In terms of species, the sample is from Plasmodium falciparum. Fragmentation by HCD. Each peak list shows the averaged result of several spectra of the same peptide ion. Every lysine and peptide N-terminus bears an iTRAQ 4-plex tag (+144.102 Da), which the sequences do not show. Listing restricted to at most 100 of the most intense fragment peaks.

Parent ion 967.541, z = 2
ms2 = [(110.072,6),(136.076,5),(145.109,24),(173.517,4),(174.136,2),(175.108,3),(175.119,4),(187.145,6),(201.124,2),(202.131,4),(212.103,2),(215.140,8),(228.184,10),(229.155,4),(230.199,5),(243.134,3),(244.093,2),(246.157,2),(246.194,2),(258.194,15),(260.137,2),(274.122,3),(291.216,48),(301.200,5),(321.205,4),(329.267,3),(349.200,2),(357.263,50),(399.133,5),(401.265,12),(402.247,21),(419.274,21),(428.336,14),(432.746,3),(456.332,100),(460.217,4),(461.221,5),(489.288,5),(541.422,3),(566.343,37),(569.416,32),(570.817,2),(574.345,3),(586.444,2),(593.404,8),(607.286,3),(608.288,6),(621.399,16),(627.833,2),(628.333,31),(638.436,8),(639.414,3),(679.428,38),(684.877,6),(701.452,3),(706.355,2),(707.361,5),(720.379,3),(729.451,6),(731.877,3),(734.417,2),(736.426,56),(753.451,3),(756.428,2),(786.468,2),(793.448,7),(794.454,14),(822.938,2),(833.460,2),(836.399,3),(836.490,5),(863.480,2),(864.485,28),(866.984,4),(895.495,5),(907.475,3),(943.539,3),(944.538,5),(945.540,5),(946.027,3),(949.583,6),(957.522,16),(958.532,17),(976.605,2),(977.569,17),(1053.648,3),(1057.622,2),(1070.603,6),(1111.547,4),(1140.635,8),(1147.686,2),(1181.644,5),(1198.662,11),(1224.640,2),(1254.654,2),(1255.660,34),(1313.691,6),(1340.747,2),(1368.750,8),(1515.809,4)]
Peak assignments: y1 at 291.216 | y2 at 419.274 | y3 at 566.343 | y4 at 679.428 | y5 at 794.454 | y6 at 957.522 | y7 at 1070.603 | y8 at 1198.662 | y9 at 1313.691 | y10^2 at 793.448 | y11^2 at 866.984 | b1 at 202.131 | b2 at 349.200 | b3 at 621.399 | b4 at 736.426 | b5 at 864.485 | b6 at 977.569 | b6^2 at 489.288 | b7 at 1140.635 | b7^2 at 570.817 | b8 at 1255.660 | b8^2 at 628.333 | b9 at 1368.750 | b9^2 at 684.877 | b10 at 1515.809 | y2-H2O at 401.265 | y2-NH3 at 402.247 | y8-NH3 at 1181.644 | a1 at 174.136 | a2 at 321.205 | a3 at 593.404 | a5 at 836.490 | a6 at 949.583 | a9 at 1340.747 | parent-H2O^2 at 958.532 | internal-DQ at 244.093 | imm. Y at 136.076 | tag ion at 145.109
Sequences that fit:
#1 GFKDQIYDIFQK, 99%
Modified residues: only the fixed ones
Calculated mass: 1933.0675 Da
Bonds covered: 11 of 11
Residues the ladder does not order: none